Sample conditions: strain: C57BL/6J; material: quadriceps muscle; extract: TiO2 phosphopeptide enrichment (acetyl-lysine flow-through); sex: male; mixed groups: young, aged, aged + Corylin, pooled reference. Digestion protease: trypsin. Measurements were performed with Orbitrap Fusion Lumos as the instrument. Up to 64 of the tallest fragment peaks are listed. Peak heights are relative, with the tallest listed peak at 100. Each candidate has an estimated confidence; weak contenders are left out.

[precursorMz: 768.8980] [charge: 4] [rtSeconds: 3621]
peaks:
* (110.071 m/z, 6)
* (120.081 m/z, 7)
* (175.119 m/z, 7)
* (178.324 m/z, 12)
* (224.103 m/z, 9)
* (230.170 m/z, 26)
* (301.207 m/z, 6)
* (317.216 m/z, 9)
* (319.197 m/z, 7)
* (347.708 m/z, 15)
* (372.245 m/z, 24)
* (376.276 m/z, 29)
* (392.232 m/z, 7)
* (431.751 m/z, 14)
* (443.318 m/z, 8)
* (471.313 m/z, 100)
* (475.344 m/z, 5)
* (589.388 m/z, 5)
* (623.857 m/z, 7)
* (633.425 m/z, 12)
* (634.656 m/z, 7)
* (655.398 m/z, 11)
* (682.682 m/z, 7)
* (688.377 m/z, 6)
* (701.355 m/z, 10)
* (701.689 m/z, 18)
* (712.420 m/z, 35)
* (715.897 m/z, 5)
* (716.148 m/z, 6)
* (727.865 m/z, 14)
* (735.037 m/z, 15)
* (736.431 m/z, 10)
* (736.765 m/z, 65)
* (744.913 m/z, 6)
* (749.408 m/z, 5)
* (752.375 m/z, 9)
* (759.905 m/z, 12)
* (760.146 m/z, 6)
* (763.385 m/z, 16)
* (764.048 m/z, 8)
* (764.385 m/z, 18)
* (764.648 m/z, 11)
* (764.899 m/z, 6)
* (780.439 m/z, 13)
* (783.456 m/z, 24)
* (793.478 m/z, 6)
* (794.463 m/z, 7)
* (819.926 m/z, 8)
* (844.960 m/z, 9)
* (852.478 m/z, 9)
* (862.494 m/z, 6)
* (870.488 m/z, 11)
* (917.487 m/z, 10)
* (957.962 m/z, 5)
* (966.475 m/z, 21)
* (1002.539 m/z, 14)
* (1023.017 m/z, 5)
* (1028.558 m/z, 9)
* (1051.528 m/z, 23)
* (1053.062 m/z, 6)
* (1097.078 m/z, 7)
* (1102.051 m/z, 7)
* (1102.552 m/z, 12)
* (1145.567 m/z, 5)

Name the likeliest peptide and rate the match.
#1 [+229.1629]-AAVPSGASTGIY[+79.9663]EALELRDNDK[+229.1629]TR (99%)

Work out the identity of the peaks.
y(1) at 175.119, y(3) at 633.425, y(3) 2+ at 317.216, y(5) at 862.494, y(5) 2+ at 431.751, y(8) 2+ at 623.857, y(9) 2+ at 688.377, y(10) 2+ at 744.913, y(11) 2+ at 780.439, y(12) 2+ at 844.960, y(13) 2+ at 966.475, y(14) 2+ at 1023.017, y(15) 2+ at 1051.528, y(15) 3+ at 701.355, y(16) 2+ at 1102.051, y(16) 3+ at 735.037, y(17) 2+ at 1145.567, y(17) 3+ at 764.048, b(1) at 301.207, b(2) at 372.245, b(3) at 471.313, b(5) at 655.398, b(6) at 712.420, b(7) at 783.456, b(8) at 870.488, b(10) at 1028.558, y(13)-NH3 2+ at 957.962, b(8)-H2O at 852.478, a(3) at 443.318, prec-NH3 4+ at 764.648, intact tag at 230.170, y(15) 3+ M+1 at 701.689, y(17) 3+ M+1 at 764.385, prec-NH3 4+ M+1 at 764.899, y(16) 2+ M+1 at 1102.552

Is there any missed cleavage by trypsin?
Missed after R18 and K22; count 2.

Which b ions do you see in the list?
b1, b2, b3, b5, b6, b7, b8 and b10.